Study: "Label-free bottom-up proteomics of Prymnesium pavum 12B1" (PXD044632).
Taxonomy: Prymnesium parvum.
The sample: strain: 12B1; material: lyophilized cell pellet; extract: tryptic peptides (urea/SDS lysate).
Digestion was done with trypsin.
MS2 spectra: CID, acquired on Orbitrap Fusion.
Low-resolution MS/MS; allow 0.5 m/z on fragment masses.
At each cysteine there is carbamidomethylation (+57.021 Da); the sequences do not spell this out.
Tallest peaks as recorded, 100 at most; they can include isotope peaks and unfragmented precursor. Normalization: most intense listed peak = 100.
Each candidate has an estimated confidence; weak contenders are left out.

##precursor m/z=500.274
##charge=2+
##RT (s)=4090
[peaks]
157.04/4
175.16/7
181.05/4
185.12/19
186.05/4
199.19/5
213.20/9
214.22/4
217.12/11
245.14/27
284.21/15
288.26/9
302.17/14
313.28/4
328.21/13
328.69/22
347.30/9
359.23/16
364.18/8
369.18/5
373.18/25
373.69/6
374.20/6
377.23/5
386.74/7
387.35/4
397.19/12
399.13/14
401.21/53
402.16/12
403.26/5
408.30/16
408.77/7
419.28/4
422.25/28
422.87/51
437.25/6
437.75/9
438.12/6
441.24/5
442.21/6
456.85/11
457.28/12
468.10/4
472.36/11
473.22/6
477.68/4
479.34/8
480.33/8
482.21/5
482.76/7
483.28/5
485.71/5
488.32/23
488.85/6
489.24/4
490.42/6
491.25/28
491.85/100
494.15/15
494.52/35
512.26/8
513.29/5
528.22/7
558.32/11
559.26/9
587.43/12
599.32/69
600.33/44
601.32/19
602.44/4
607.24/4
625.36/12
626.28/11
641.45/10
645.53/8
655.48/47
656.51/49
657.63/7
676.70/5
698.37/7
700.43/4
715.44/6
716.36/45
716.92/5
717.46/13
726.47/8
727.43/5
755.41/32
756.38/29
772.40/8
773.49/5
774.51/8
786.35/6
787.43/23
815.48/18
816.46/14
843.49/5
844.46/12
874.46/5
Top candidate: SPVDELALR - confident
Modified residues: none
Chemical formula: C43H74N12O15
Matched intensity: 18%
Bonds covered: 8 of 8
Protein match: mannose-6-phosphate isomerase (AB1Y20_015158, A0AB34JWY4)
Residues: 342-350
Observed mass: 998.533 Da
Order not shown by the fragments: none
Ions assigned:
  716.36 y6
  491.25 p-H2O 2+
  185.12 b2
  601.32 y5
  815.48 y7
  408.30 y7 2+
  359.23 y3
  284.21 b3
  399.13 b4
  472.36 y4
  456.85 y8 2+
  641.45 b6
  288.26 y2
  175.16 y1
  528.22 b5
  698.37 y6-H2O
  602.44 y5 isotope